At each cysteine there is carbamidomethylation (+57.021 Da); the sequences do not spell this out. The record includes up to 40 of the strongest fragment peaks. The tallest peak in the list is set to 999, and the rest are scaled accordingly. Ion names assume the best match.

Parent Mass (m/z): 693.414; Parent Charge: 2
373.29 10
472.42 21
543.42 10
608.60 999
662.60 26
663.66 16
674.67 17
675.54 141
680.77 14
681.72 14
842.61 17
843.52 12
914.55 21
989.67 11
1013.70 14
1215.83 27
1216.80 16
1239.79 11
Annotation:
* 472.42 = y(4)
* 543.42 = y(5)
* 1215.83 = y(10)
* 608.60 = y(10)++
* 843.52 = b(7)
* 914.55 = b(8)
* 1013.70 = b(9)
* 1239.79 = b(11)
* 1216.80 = y(10) M+1
Suggested sequence: GIPEFWLAVLLK (0.99)
Mods: none; Share of listed intensity explained: 81%; Bonds covered: 5 of 11; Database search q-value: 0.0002

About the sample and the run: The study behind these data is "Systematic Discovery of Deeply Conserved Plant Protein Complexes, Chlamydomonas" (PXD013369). Species sampled: Chlamydomonas reinhardtii. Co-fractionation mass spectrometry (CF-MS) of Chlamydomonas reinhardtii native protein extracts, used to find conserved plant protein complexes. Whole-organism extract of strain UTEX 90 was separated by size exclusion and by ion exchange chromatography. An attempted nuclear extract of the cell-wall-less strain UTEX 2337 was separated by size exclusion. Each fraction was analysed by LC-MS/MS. Sample conditions: run type: fraction series; strain: UTEX 2337 (cell wall-less); material: whole cells; extract: nuclear extract (CelLytic PN kit); method: size exclusion fractionation (BioSep-SEC-s4000), Orbitrap Fusion; fraction: 27. Proteins were digested with trypsin. Expect fragment mass errors of up to 0.5 m/z.